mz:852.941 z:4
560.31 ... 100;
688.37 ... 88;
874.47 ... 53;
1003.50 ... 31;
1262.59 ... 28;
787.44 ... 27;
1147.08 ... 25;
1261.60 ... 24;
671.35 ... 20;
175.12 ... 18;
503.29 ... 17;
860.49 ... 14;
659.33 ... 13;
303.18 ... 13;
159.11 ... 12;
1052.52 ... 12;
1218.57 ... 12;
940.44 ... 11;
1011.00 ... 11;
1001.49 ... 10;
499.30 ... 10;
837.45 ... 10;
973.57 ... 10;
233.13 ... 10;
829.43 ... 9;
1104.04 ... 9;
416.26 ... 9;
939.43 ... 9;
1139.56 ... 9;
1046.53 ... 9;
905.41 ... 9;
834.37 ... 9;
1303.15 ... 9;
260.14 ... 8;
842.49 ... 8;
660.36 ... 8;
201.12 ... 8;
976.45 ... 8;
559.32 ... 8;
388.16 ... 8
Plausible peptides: {"MKSVITTVVTAADAAGRFPSSSDLESVQGSIQR": 0.99}
Modified residues: none | Monoisotopic mass: 3407.7355 Da | Intensity explained: 69% | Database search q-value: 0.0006 | Measured neutral mass: 3407.735 Da
Ion assignments:
560.31 ... 100 = y5;
688.37 ... 88 = y6;
874.47 ... 53 = y8;
1003.50 ... 31 = y9;
1262.59 ... 28 = n/a;
787.44 ... 27 = y7;
1147.08 ... 25 = b23^2;
1261.60 ... 24 = n/a;
671.35 ... 20 = y6-NH3;
175.12 ... 18 = y1;
503.29 ... 17 = y4;
860.49 ... 14 = b8;
659.33 ... 13 = n/a;
303.18 ... 13 = y2;
159.11 ... 12 = n/a;
1052.52 ... 12 = n/a;
1218.57 ... 12 = n/a;
940.44 ... 11 = n/a;
1011.00 ... 11 = y19^2;
1001.49 ... 10 = n/a;
499.30 ... 10 = n/a;
837.45 ... 10 = n/a;
973.57 ... 10 = n/a;
233.13 ... 10 = n/a;
829.43 ... 9 = n/a;
1104.04 ... 9 = y21^2;
416.26 ... 9 = y3;
939.43 ... 9 = n/a;
1139.56 ... 9 = y22^2;
1046.53 ... 9 = y20^2;
905.41 ... 9 = n/a;
834.37 ... 9 = n/a;
1303.15 ... 9 = b26-NH3^2;
260.14 ... 8 = b2;
842.49 ... 8 = b8-H2O;
660.36 ... 8 = n/a;
201.12 ... 8 = TV internal;
976.45 ... 8 = n/a;
559.32 ... 8 = b5;
388.16 ... 8 = n/a

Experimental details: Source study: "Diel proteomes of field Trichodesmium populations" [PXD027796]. The sample: organism: Trichodesmium; material: colonies of mixed morphology; setting: open ocean surface, subtropical Atlantic; extract: SDS protein extract, tryptic digest. The digest was prepared with trypsin. Analysis was carried out on Q Exactive HF.